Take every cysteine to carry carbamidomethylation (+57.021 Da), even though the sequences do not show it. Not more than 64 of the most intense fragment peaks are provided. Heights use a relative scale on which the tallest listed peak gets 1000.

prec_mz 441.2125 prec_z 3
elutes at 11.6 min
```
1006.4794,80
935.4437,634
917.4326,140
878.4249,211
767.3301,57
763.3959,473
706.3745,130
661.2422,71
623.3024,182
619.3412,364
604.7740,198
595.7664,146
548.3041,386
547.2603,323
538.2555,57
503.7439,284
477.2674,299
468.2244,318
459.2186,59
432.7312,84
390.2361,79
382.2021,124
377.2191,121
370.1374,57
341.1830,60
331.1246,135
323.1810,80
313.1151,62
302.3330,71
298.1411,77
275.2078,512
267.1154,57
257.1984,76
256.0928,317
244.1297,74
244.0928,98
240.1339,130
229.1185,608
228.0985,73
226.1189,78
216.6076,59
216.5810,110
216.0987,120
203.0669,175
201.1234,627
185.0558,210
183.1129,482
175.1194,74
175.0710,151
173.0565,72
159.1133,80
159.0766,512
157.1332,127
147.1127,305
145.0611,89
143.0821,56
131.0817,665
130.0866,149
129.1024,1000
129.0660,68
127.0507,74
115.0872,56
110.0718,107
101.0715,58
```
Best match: LDSAGDGSAASDKK (confidence 0.99)
PTMs: none; Theoretical neutral mass: 1320.6157 Da; Precursor neutral mass: 1320.616 Da; Residues the ladder does not order: none
Peak annotations:
m/z 101.0715: internal AG-CO
m/z 115.0872: internal AA-CO
m/z 127.0507: internal GS-H2O
m/z 129.0660: internal AG
m/z 129.1024: y1-H2O
m/z 130.0866: y1-NH3
m/z 131.0817: internal SA-CO
m/z 143.0821: internal AA
m/z 145.0611: internal GS
m/z 147.1127: y1
m/z 159.0766: internal SA
m/z 173.0565: internal GD
m/z 175.0710: internal DS-CO
m/z 185.0558: internal DS-H2O
m/z 201.1234: a2
m/z 203.0669: internal DS
m/z 216.0987: internal SAG
m/z 229.1185: b2
m/z 244.0928: internal AGD
m/z 244.1297: internal DK
m/z 257.1984: y2-H2O
m/z 275.2078: y2
m/z 298.1411: b3-H2O
m/z 331.1246: internal DSAG
m/z 382.2021: y8++
m/z 390.2361: y3
m/z 459.2186: y10-H2O++
m/z 468.2244: y10++
m/z 477.2674: y4
m/z 503.7439: y11++
m/z 538.2555: y12-H2O++
m/z 547.2603: y12++
m/z 548.3041: y5
m/z 595.7664: y13-H2O++
m/z 604.7740: y13++
m/z 619.3412: y6
m/z 706.3745: y7
m/z 763.3959: y8
m/z 878.4249: y9
m/z 917.4326: y10-H2O
m/z 935.4437: y10
m/z 1006.4794: y11

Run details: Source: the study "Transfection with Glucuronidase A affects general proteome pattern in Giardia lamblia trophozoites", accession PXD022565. Species sampled: Giardia duodenalis assemblage B. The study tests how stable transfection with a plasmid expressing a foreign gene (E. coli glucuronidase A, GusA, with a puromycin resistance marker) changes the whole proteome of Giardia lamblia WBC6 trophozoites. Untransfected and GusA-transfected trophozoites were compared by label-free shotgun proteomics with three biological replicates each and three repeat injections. Sample conditions: strain: WBC6; material: trophozoites; genotype: wild type (untransfected); medium: modified TYI-S-33. Cleaved with trypsin. Precursors were fragmented using HCD; instrument: Q Exactive HF.